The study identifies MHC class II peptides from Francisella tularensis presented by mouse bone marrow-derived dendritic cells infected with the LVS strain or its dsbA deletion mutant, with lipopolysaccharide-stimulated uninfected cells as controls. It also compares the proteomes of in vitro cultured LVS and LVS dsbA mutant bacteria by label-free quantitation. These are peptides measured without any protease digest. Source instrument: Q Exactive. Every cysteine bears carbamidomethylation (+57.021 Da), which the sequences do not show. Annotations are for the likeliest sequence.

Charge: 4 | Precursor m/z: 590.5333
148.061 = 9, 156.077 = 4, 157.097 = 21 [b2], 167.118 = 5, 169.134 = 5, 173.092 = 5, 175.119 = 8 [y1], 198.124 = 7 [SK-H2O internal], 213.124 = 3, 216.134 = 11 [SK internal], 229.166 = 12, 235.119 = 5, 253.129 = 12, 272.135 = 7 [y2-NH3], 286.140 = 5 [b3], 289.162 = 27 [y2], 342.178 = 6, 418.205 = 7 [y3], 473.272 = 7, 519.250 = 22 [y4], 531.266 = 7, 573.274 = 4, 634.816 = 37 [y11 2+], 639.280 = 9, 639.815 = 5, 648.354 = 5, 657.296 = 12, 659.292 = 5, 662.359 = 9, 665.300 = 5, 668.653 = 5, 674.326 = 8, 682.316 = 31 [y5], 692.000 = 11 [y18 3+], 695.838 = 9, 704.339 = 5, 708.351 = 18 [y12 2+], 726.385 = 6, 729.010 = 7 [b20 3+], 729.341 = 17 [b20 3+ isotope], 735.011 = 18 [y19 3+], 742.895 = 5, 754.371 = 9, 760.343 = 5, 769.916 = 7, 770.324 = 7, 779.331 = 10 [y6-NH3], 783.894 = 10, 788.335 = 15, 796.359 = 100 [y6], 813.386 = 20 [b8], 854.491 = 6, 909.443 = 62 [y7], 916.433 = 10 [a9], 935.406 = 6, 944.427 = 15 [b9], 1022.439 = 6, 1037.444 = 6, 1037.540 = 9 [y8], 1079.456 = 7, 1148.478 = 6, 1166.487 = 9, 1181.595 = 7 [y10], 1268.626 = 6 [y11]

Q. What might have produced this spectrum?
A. GVEAARDNMFSGSKINYTENR [0.99]

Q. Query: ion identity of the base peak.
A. m/z 796.359 is assigned as y6, that is, the last 6 residues (NYTENR), charge 1+.